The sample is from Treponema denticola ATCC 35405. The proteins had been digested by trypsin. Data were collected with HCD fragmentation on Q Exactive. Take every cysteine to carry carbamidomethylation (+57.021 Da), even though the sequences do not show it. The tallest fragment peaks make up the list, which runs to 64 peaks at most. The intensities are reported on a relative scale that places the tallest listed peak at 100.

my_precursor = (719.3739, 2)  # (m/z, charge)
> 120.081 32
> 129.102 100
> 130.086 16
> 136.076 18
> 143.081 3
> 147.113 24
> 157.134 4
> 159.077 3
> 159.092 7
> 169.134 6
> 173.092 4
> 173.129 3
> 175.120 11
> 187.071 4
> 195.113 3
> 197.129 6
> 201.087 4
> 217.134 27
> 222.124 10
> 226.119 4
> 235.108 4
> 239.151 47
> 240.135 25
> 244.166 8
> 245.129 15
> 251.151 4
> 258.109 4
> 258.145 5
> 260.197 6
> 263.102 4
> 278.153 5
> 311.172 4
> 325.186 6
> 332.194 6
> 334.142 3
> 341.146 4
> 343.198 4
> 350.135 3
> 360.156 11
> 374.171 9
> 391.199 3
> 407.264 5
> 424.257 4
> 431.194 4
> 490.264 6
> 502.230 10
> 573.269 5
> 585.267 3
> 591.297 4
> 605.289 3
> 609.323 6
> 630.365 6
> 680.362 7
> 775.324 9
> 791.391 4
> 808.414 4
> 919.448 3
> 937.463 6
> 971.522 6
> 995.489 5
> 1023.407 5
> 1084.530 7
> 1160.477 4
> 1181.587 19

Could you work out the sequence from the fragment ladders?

Precursor at m/z 719.3739 and 2+, hence neutral mass 1436.733 Da.

y-ion ladder, read starting at the C-terminus, from H2O plus a proton (19.018):
y1 147.113: +128.095 = K
y2 260.197: +113.084 = L/I
y3 407.264: +147.067 = F
y5 609.323: +202.059 = possibly A + M, or D + S
y6 680.362: +71.039 = A
y7 808.414: +128.052 = Q
y8 937.463: +129.049 = E
y9 1084.530: +147.067 = F
y10 1181.587: +97.057 = P
From the last y ion to the intact peptide (MH+): 256.15 = possibly K + Q

Putting the steps together: {256.15}PFEQA{202.059}FLK. This is not a full sequence. I and L are not distinguished.

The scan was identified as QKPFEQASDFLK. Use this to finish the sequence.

256.15 Da is QK, whose residues add up to 256.154.
202.059 Da is SD, whose residues add up to 202.059.
Total: 1436.730 Da calculated, 1436.733 Da from the precursor.

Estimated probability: 99%
Fragment ions:
| m/z | ion |
|---|---|
| 129.102 | y1-H2O+ |
| 239.151 | b2-H2O+ |
| 120.081 | F immonium |
| 240.135 | b2-NH3+ |
| 147.113 | y1+ |
| 1181.587 | y10+ |
| 130.086 | y1-NH3+ |
| 502.230 | int PFEQ |
| 374.171 | int PFE |
| 1084.530 | y9+ |
| 680.362 | y6+ |
| 937.463 | y8+ |
| 609.323 | y5+ |
| 260.197 | y2+ |
| 573.269 | int PFEQA |
| 407.264 | y3+ |
| 591.297 | y10++ |
| 791.391 | y7-NH3+ |
| 808.414 | y7+ |
| 919.448 | y8-H2O+ |
| 350.135 | int SDF |
Looks chimeric with: VPFDAATLHTSTAMAAQHGMDDDGTGQK/4 at m/z 719.08, with b2+ 197.129, y3+ 332.194, y5+ 490.264, y6+ 605.289, y10+ 1023.407